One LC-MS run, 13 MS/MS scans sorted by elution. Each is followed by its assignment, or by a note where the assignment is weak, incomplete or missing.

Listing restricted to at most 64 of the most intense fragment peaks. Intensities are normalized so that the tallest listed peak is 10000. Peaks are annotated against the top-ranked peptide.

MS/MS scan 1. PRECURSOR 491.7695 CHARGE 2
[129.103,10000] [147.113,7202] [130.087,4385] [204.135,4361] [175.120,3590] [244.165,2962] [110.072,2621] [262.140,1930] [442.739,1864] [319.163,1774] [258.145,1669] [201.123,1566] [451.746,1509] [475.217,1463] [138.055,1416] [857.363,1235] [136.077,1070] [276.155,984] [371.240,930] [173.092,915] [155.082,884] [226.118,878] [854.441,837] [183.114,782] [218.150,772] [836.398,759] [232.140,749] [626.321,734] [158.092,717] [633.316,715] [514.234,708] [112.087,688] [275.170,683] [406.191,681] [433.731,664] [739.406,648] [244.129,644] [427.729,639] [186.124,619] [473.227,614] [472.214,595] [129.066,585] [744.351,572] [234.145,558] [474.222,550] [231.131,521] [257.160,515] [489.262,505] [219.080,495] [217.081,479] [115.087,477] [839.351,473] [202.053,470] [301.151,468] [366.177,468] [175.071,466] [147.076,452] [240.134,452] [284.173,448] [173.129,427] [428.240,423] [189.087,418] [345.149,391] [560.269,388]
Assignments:
| m/z | ion |
|---|---|
| 129.103 | y1-H2O+ |
| 147.113 | y1+ |
| 130.087 | y1-NH3+ |
| 110.072 | Imm-H |
| 201.123 | y2-NH3+ |
| 226.118 | b2-H2O+ |
| 854.441 | y8+ |
| 218.150 | y2+ |
| 626.321 | y6+ |
| 739.406 | y7+ |
| 244.129 | b2+ |
| 427.729 | y8++ |
| 489.262 | y5+ |
| 366.177 | internal-DIH |
Candidate: KDIHAEAAK
Reliability: 90%
Bond coverage: 6 of 8
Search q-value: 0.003
Order not fixed by the main ion series: A5-A7

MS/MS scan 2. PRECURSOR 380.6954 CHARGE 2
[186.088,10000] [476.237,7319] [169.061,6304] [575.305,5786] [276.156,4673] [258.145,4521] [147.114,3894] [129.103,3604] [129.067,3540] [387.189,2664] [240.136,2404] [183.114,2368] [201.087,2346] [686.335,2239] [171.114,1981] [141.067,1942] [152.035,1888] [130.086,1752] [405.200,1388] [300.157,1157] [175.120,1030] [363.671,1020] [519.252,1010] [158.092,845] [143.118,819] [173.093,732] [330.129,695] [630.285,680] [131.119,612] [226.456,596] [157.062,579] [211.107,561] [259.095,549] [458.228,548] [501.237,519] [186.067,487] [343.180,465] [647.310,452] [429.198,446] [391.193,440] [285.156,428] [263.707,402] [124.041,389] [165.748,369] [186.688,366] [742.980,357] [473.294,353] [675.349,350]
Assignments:
| m/z | ion |
|---|---|
| 186.088 | b2+ |
| 476.237 | y4+ |
| 169.061 | b2-NH3+ |
| 575.305 | y5+ |
| 276.156 | y2+ |
| 258.145 | y2-H2O+ |
| 147.114 | y1+ |
| 129.103 | y1-H2O+ |
| 387.189 | y3-H2O+ |
| 201.087 | internal-AE |
| 686.335 | y6-NH3+ |
| 171.114 | internal-VA |
| 130.086 | y1-NH3+ |
| 405.200 | y3+ |
| 300.157 | internal-VAE |
| 158.092 | a2+ |
| 143.118 | internal-VA-CO |
| 173.093 | internal-AE-CO |
| 330.129 | internal-AEE |
| 259.095 | internal-EE |
| 458.228 | y4-H2O+ |
| 343.180 | y6-H2O++ |
| 429.198 | internal-VAEE |
| 285.156 | b3+ |
Candidate: GQVAEEK
Reliability: 80%

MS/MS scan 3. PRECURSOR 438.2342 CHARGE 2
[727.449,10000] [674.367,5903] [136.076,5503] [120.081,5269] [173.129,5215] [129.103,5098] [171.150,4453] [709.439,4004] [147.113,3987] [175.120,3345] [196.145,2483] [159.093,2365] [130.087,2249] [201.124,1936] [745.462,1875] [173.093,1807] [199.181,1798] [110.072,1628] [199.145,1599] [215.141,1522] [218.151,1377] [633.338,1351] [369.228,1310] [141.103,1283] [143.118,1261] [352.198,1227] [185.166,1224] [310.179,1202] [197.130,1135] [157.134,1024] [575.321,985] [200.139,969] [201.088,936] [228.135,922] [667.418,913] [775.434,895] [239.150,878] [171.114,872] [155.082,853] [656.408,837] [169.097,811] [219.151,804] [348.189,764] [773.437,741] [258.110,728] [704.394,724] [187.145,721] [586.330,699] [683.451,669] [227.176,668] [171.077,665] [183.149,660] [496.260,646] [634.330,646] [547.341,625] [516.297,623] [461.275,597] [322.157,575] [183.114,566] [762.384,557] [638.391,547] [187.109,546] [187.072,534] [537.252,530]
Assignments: -
Candidate: no reliable match

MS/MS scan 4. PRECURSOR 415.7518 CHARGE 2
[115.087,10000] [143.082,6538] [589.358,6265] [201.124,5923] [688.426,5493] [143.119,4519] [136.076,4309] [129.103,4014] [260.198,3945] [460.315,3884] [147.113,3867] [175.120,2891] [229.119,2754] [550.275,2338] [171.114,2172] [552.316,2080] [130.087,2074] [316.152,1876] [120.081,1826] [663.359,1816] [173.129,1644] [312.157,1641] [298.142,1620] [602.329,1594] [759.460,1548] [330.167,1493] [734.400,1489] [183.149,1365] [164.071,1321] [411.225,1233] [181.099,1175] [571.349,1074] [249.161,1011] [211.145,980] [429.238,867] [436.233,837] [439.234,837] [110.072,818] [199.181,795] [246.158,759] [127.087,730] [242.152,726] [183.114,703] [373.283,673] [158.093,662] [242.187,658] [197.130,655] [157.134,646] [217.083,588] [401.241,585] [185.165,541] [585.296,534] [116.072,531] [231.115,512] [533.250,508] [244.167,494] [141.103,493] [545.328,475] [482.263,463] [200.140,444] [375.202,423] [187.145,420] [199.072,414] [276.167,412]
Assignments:
| m/z | ion |
|---|---|
| 115.087 | a2+ |
| 143.082 | b2+ |
| 589.358 | y5+ |
| 688.426 | y6+ |
| 129.103 | y1-H2O+ |
| 260.198 | y2+ |
| 460.315 | y4+ |
| 147.113 | y1+ |
| 130.087 | y1-NH3+ |
| 316.152 | internal-VES |
| 312.157 | internal-ESI-H2O |
| 298.142 | internal-VES-H2O |
| 759.460 | y7+ |
| 330.167 | internal-ESI |
| 571.349 | y5-H2O+ |
| 429.238 | internal-VESI |
| 242.152 | b3+ |
| 373.283 | y3+ |
| 242.187 | y2-H2O+ |
Candidate: AAVESILK
Reliability: 99%
Bond coverage: 7 of 7
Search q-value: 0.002
Order not fixed by the main ion series: none

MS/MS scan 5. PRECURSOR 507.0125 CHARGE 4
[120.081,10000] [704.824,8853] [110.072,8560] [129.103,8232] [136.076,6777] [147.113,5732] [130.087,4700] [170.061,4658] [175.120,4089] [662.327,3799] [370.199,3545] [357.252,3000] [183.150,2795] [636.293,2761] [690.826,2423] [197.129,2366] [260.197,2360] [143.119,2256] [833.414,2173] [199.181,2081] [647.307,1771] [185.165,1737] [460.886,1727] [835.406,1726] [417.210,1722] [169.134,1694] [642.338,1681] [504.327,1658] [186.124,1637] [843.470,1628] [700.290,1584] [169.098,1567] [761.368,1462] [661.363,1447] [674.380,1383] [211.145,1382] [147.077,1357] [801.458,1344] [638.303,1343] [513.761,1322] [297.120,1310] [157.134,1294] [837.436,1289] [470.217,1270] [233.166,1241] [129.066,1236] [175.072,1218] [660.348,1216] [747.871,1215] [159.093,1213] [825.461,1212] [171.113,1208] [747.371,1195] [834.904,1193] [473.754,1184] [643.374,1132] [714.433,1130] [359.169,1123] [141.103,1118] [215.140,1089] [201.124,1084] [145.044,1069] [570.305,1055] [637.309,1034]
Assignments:
| m/z | ion |
|---|---|
| 120.081 | Imm-F |
| 704.824 | b12++ |
| 110.072 | Imm-H |
| 129.103 | y1-H2O+ |
| 147.113 | y1+ |
| 130.087 | y1-NH3+ |
| 357.252 | y3+ |
| 636.293 | b11++ |
| 260.197 | y2+ |
| 835.406 | b14++ isotope |
| 504.327 | y4+ |
| 700.290 | b6+ |
| 761.368 | b13++ |
| 470.217 | b12+++ |
| 175.072 | a2+ |
| 834.904 | b14++ |
| 359.169 | b3+ |
Candidate: DSRPEDFNRPGHIFPLK
Reliability: 95%
Bond coverage: 8 of 16
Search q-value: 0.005
Order not fixed by the main ion series: D1-R3, P4-D6, F7-G11

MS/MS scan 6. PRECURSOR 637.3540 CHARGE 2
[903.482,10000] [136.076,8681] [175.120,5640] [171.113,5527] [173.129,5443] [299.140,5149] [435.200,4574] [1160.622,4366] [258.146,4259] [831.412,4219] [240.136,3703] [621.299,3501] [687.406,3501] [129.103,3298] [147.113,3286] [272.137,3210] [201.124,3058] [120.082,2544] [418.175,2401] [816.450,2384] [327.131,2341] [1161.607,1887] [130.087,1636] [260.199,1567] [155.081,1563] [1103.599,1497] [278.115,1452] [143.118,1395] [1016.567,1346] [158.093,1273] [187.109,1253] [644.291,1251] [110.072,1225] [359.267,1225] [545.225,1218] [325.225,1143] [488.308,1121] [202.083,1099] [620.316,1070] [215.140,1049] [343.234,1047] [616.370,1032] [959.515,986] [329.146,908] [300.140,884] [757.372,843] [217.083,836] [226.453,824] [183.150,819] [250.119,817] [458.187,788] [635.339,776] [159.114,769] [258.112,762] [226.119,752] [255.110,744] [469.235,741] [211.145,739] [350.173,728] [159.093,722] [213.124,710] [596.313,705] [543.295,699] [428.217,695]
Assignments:
| m/z | ion |
|---|---|
| 903.482 | y8+ |
| 171.113 | b2+ |
| 1160.622 | y11+ |
| 258.146 | b3+ |
| 240.136 | b3-H2O+ |
| 687.406 | y6+ |
| 129.103 | y1-H2O+ |
| 147.113 | y1+ |
| 816.450 | y7+ |
| 130.087 | y1-NH3+ |
| 260.199 | y2+ |
| 1103.599 | y10+ |
| 143.118 | a2+ |
| 1016.567 | y9+ |
| 616.370 | y5+ |
| 543.295 | y10-H2O++ |
Candidate: IGSLSEAREALK
Reliability: 90%
Bond coverage: 9 of 11
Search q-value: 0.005
Order not fixed by the main ion series: R8-A10

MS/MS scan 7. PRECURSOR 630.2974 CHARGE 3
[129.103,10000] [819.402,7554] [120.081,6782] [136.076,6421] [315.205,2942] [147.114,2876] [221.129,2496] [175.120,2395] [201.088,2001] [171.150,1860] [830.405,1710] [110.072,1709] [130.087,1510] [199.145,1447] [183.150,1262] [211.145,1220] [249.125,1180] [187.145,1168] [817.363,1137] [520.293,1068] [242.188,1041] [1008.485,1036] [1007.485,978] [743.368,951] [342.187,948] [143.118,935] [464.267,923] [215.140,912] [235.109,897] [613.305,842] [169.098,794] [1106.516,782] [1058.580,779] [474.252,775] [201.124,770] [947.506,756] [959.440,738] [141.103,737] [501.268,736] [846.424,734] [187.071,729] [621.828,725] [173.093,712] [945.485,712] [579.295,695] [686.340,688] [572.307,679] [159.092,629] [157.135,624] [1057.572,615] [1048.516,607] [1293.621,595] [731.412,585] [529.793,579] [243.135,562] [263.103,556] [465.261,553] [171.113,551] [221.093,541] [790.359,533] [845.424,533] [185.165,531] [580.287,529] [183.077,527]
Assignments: -
Candidate: no confident match

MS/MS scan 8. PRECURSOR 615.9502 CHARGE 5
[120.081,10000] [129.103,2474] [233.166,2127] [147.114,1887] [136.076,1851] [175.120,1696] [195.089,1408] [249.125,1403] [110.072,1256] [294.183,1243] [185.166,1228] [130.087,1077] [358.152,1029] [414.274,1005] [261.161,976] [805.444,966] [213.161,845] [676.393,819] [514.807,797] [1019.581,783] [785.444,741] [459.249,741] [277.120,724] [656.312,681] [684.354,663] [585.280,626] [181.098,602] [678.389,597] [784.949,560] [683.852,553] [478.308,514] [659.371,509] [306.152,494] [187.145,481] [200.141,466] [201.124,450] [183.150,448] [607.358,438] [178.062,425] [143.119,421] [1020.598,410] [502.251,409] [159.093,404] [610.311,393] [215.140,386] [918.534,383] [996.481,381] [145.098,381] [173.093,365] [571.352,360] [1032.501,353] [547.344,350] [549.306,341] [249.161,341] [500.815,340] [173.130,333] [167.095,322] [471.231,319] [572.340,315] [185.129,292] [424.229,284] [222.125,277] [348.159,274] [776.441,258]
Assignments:
| m/z | ion |
|---|---|
| 120.081 | Imm-F |
| 136.076 | Imm-Y |
| 175.120 | y1+ |
| 110.072 | Imm-H |
| 514.807 | b9++ |
| 459.249 | y3+ |
| 659.371 | y5+ |
| 200.141 | a2+ |
| 571.352 | b10++ |
| 249.161 | b4++ |
| 572.340 | y4+ |
Candidate: NILRPLSPHLPIYKPQLTSTFSIFHR
Reliability: 80%

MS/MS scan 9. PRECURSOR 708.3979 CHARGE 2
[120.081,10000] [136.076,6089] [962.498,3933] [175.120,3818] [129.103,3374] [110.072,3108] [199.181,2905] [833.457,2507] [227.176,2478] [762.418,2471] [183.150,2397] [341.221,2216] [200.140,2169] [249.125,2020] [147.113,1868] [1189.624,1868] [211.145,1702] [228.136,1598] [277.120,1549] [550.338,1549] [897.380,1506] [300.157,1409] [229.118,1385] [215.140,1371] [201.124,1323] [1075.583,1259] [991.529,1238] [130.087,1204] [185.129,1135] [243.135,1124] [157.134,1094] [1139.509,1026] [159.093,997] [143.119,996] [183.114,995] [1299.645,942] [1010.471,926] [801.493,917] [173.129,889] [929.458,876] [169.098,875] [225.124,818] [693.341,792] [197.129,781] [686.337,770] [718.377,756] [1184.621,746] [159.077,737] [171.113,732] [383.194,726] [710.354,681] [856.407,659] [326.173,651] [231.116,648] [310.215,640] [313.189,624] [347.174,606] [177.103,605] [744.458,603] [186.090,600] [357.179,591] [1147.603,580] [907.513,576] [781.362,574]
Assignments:
| m/z | ion |
|---|---|
| 136.076 | Imm-Y |
| 962.498 | y8+ |
| 175.120 | y1+ |
| 199.181 | a2+ |
| 833.457 | y7+ |
| 227.176 | b2+ |
| 762.418 | y6+ |
| 341.221 | b3+ |
| 1189.624 | y10+ |
| 550.338 | y4+ |
| 1075.583 | y9+ |
| 326.173 | internal-PDL |
| 357.179 | internal-NIE |
Candidate: ILNIEAPDLYVR
Reliability: 99%
Bond coverage: 7 of 11
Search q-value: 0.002
Order not fixed by the main ion series: P7-D8, L9-V11

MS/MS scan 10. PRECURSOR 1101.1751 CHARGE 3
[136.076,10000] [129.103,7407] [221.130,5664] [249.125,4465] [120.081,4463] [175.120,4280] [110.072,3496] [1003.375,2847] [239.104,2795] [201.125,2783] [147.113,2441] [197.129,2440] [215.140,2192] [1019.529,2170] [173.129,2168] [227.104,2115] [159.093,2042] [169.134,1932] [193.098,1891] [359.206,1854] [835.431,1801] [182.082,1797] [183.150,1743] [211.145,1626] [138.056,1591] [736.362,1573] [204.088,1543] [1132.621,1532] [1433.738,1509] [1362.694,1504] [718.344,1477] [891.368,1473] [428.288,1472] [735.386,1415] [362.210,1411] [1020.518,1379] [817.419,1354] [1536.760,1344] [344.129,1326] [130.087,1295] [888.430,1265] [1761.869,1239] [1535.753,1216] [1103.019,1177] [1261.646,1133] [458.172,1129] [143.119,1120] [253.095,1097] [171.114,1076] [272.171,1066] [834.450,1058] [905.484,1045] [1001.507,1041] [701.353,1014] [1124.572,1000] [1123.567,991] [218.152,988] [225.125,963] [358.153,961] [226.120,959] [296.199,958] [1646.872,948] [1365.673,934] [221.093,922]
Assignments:
| m/z | ion |
|---|---|
| 136.076 | Imm-Y |
| 221.130 | a2+ |
| 249.125 | b2+ |
| 120.081 | Imm-F |
| 1003.375 | y9+ |
| 239.104 | y2+ |
| 835.431 | b8+ |
| 182.082 | y1+ |
| 736.362 | b7+ |
| 718.344 | b7-H2O+ |
| 362.210 | b3+ |
| 1020.518 | b19-NH3++ |
| 817.419 | b8-H2O+ |
| 1536.760 | b14+ isotope |
| 344.129 | internal-PMD |
| 1761.869 | b16+ |
| 1535.753 | b14+ |
| 458.172 | internal-NPMD |
| 296.199 | internal-PVV |
| 221.093 | y2-H2O+ |
Candidate: TFLTSDAVVTENKEPEPVVAGNPMDNSGYGY
Reliability: 90%
Bond coverage: 9 of 30
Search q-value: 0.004
Order not fixed by the main ion series: T1-F2, T4-A7, V9-E14, P15-E16, P17-N22, P23-Y29

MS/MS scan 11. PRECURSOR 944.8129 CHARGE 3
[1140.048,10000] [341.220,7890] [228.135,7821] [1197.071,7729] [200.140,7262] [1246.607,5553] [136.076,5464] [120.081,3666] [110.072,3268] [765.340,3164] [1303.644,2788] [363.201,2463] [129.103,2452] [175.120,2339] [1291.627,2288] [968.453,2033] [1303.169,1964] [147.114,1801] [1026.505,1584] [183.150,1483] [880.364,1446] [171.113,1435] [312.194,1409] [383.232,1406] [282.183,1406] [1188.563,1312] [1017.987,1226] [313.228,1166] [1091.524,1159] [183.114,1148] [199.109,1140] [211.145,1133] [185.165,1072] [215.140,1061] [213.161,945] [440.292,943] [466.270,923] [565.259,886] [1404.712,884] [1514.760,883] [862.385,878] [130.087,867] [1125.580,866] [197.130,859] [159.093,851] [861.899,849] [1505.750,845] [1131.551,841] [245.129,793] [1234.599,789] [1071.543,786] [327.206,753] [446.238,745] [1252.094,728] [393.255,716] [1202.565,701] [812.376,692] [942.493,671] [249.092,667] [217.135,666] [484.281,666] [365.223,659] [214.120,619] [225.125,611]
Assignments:
| m/z | ion |
|---|---|
| 1140.048 | y20++ |
| 341.220 | b3+ |
| 228.135 | b2+ |
| 1197.071 | y21++ |
| 200.140 | a2+ |
| 1246.607 | y22++ |
| 120.081 | Imm-F |
| 765.340 | y7+ |
| 363.201 | y3+ |
| 175.120 | y1+ |
| 968.453 | y17++ |
| 880.364 | y8+ |
| 1188.563 | y21-NH3++ |
| 1017.987 | y18++ |
| 313.228 | a3+ |
| 1091.524 | y19++ |
| 185.165 | internal-LV-CO |
| 213.161 | internal-LV |
| 440.292 | b4+ |
| 565.259 | y5+ |
| 1125.580 | b20-H2O++ |
| 861.899 | y15++ |
| 245.129 | internal-PF |
| 327.206 | internal-LVN |
| 217.135 | internal-PF-CO |
| 214.120 | internal-VN |
Candidate: NLLVNPFVNVVEETRLDDAESDTSR
Reliability: 90%
Bond coverage: 13 of 24
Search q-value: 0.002
Order not fixed by the main ion series: N1-L2, N9-V10, V11-D17, A19-E20, S21-D22, T23-S24

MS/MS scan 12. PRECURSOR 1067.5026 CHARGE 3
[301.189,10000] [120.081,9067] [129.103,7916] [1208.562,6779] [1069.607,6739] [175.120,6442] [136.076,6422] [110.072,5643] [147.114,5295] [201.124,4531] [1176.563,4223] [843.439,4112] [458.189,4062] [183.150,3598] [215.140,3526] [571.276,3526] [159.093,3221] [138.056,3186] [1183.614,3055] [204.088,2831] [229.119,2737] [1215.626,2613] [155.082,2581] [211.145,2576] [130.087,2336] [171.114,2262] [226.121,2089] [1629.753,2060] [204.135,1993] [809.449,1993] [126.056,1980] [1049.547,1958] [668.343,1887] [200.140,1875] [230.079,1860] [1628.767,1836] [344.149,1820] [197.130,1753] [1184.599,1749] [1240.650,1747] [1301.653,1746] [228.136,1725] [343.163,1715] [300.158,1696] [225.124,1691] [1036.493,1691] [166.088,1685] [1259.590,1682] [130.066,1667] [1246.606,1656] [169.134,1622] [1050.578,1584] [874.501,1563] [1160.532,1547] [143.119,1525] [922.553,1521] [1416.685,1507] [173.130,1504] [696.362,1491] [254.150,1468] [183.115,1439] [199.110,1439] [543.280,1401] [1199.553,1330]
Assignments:
| m/z | ion |
|---|---|
| 120.081 | Imm-F |
| 1208.562 | y20++ |
| 175.120 | y1+ |
| 136.076 | Imm-Y |
| 110.072 | Imm-H |
| 201.124 | a2+ |
| 1176.563 | y20-CH4SO++ |
| 458.189 | b4+ |
| 571.276 | b5+ |
| 159.093 | Imm-W |
| 229.119 | b2+ |
| 1049.547 | y8+ |
| 1628.767 | y13+ |
| 344.149 | b3+ |
| 1301.653 | y10+ |
| 343.163 | internal-IDN |
| 1416.685 | y11+ |
| 543.280 | a5+ |
| 1199.553 | y20-H2O++ |
Candidate: DIDNIITPPSPVM[Oxidation]YPDDHDTWNVQVFR
Reliability: 90%
Bond coverage: 10 of 26
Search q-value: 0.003
Order not fixed by the main ion series: D1-I2, I6-T7, P8-Y14, P15-D16, H18-D19, T20-F26

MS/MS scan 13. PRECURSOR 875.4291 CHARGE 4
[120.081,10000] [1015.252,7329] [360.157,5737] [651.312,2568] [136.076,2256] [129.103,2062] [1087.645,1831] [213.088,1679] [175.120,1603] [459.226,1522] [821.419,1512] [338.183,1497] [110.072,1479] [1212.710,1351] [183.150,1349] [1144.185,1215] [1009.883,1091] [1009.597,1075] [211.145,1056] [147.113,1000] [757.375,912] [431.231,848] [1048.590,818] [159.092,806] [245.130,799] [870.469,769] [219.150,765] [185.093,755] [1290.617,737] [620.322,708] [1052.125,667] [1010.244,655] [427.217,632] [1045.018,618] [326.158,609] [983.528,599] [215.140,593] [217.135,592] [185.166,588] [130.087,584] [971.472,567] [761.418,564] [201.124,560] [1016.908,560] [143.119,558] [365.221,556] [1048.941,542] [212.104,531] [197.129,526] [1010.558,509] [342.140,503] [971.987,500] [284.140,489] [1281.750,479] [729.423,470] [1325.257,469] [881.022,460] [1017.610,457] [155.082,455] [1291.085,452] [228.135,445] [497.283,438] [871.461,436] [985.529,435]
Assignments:
| m/z | ion |
|---|---|
| 120.081 | Imm-F |
| 651.312 | y5+ |
| 136.076 | Imm-Y |
| 175.120 | y1+ |
| 821.419 | y7+ |
| 338.183 | y2+ |
| 110.072 | Imm-H |
| 219.150 | a2+ |
| 326.158 | y5++ |
| 971.472 | b16++ |
Candidate: VFDFLSHHPESLHTFFFLFDDVGIPTDYR
Reliability: 60%

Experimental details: The sample was digested using trypsin. Fragmentation: HCD.